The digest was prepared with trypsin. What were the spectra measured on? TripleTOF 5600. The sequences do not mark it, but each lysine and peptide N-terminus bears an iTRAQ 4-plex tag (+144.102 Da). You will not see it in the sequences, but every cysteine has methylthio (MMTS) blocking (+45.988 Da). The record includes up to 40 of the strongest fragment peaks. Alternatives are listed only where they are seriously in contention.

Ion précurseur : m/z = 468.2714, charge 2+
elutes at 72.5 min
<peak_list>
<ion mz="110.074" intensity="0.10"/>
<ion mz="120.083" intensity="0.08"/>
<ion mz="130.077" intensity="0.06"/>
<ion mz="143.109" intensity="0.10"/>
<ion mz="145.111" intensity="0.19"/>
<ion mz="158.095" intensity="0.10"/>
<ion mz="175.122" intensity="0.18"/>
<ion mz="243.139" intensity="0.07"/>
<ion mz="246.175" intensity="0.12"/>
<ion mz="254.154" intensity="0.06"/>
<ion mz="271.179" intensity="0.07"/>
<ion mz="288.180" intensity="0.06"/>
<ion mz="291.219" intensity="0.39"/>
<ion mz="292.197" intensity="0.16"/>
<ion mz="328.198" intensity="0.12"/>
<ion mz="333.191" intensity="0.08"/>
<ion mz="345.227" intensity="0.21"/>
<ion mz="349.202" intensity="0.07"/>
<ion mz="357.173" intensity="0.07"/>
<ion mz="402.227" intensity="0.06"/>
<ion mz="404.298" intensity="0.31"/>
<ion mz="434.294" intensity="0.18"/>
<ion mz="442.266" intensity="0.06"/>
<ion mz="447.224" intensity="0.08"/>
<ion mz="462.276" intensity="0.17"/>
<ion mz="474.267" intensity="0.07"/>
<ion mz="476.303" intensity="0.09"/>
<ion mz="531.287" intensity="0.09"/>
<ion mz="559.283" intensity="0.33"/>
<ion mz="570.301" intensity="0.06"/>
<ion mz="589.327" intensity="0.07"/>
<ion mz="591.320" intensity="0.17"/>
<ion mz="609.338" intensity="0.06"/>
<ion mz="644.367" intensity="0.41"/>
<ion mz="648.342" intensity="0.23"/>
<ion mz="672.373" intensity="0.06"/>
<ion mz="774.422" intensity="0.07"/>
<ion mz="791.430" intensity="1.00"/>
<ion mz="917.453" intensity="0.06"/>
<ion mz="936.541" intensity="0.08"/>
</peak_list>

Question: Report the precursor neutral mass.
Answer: Neutral mass = 2 × (m/z − 1.00728) = 934.528 Da.

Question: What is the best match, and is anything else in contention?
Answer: FGLEGIR (confidence 99%)

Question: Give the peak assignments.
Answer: 644.367 = y6+, 648.342 = b5+, 345.227 = y3+, 434.294 = a3+, 175.122 = y1+, 591.320 = b4+, 462.276 = b3+, 328.198 = y3-NH3+, 158.095 = y1-NH3+, 120.083 = imm. F, 349.202 = b2+, 474.267 = y4+, 271.179 = y2-NH3+, 357.173 = GLEG internal